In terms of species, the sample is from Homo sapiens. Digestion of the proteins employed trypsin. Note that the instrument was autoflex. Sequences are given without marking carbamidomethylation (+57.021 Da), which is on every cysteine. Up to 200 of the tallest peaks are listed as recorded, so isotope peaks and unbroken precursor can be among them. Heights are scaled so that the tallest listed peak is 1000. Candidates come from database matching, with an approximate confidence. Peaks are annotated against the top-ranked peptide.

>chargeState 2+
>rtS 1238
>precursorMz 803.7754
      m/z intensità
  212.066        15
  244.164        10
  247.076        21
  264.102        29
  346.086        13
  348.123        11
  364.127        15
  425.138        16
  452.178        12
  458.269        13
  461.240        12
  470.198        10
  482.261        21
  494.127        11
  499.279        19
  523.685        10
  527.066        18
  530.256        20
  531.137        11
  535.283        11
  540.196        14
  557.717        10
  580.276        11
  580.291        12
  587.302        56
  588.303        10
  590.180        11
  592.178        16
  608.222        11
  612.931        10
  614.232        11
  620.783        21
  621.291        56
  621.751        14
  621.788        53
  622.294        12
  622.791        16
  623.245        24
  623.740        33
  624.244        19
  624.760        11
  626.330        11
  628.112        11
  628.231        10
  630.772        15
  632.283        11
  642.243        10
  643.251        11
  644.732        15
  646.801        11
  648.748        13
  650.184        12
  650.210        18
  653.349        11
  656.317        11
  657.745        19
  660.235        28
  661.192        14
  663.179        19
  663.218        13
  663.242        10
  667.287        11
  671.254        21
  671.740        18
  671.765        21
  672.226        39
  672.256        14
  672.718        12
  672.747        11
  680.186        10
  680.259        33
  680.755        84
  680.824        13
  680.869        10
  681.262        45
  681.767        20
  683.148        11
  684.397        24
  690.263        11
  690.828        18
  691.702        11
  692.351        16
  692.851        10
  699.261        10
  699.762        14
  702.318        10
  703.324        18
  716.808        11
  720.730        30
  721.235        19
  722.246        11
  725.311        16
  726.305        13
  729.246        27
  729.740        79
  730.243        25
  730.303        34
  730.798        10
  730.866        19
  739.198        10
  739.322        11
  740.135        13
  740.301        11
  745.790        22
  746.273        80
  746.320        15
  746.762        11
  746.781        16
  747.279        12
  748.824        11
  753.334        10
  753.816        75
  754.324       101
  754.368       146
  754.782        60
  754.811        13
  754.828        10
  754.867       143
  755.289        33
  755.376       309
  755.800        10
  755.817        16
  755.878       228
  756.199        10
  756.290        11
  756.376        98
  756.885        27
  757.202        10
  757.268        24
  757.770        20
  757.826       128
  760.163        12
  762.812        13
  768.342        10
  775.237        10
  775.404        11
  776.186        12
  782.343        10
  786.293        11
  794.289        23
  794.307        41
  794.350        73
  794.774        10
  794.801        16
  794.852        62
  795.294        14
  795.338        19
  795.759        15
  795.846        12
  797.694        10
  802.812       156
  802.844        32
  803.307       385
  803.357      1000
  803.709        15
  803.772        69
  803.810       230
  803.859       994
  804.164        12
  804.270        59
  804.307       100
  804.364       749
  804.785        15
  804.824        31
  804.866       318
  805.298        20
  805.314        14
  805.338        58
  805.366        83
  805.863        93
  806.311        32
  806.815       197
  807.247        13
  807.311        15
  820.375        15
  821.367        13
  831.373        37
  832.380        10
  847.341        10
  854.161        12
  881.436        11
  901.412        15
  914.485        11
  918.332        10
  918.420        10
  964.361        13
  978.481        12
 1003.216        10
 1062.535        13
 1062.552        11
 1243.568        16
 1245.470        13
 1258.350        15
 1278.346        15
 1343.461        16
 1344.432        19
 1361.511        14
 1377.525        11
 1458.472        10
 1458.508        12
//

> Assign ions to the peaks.
264.10 (y2 +NM), 776.19 (y6), 1278.35 (y10), 458.27 (b4), 587.30 (b5 +E), 702.32 (b6 +D), 831.37 (b7 +E), 1343.46 (b11), 672.23 (b11++), 729.25 (b12++ +N), 247.08 (y2-NH3), 807.25 (y7-H3PO4), 1003.22 (y8-NH3), 1245.47 (b11-H3PO4), 623.25 (b11-H3PO4++), 663.22 (b11-H2O++), 680.26 (b12-H3PO4++), 720.73 (b12-NH3++), 754.78 (parent-H3PO4++), 794.77 (parent-H2O++), 588.30 (b5 M+1), 623.74 (b11-H3PO4++ M+1), 624.24 (b11-H3PO4++ M+2), 721.24 (b12-NH3++ M+1), 832.38 (b7 M+1)

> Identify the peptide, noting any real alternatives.
SLKEEDES[Phospho]DDDNM - confident, 99%

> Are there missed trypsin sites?
Count: 1. Location: after K3.